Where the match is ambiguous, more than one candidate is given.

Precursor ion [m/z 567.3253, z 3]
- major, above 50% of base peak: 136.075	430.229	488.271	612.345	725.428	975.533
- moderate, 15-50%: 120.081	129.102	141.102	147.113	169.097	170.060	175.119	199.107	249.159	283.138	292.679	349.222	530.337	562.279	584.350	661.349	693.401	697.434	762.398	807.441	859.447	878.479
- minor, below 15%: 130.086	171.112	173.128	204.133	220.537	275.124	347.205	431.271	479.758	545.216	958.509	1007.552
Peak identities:
* 175.12 = y1 +R
* 431.27 = y3 +QK
* 530.34 = y4 +V
* 693.40 = y5 +Y
* 347.21 = y5++
* 807.44 = y6 +N
* 878.48 = y7 +A
* 975.53 = y8 +P
* 488.27 = y8++
* 612.35 = b6
* 725.43 = b7 +I
* 1007.55 = b10 +PAN
* 958.51 = y8-NH3
* 479.76 = y8-NH3++
* 129.10 = a2
* 584.35 = a6
* 697.43 = a7
* 141.10 = internal PA-CO
* 169.10 = internal PA
* 171.11 = internal GI
* 283.14 = internal PAN
* 136.08 = Y immonium
Candidates:
1) VGREGIIPANYVQKR (confidence 0.99)
Formula: C75H126N24O21
Calculated monoisotopic mass: 1698.9529 Da
Explained intensity: 61%
Bonds covered: 8 of 14
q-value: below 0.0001
Precursor neutral mass: 1698.954 Da

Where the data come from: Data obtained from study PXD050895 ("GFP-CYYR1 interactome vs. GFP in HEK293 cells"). Species: Homo sapiens. Recorded for this sample: strain: HEK293; material: cell lysate; extract: GFP-Trap affinity pull-down. The peptides result from digestion with trypsin. The instrument was Q Exactive HF-X, and the fragmentation method was HCD.